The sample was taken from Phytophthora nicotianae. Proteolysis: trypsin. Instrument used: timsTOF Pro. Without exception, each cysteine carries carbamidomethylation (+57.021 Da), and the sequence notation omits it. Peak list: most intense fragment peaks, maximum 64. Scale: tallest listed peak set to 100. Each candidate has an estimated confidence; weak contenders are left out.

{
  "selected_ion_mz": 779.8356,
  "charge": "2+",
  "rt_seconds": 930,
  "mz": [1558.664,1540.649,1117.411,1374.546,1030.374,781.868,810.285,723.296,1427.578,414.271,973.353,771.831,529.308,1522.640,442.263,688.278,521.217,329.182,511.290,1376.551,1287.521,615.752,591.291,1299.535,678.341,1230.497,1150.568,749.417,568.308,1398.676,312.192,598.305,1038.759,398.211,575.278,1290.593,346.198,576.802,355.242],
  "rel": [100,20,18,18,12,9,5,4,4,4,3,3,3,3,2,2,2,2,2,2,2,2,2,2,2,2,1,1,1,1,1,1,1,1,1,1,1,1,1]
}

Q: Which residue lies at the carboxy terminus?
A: Arginine, written R.

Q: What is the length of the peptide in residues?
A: It has 14 residues.

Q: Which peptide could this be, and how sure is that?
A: IASGLSGYCECEGR
Posterior probability: 0.99
Other contenders: nothing close

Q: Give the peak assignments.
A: 521.217 -> y_4; 810.285 -> y_6; 973.353 -> y_7; 1030.374 -> y_8; 1117.411 -> y_9; 1230.497 -> y_10; 615.752 -> y_10++; 1287.521 -> y_11; 1374.546 -> y_12; 723.296 -> y_13++; 329.182 -> b_4; 442.263 -> b_5; 529.308 -> b_6; 1427.578 -> y_13-H2O; 511.290 -> b_6-H2O; 568.308 -> b_7-H2O; 414.271 -> a_5; 1558.664 -> prec

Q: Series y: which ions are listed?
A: y4, y6, y7, y8, y9, y10, y11, y12 and y13.

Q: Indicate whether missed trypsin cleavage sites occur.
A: The peptide contains none.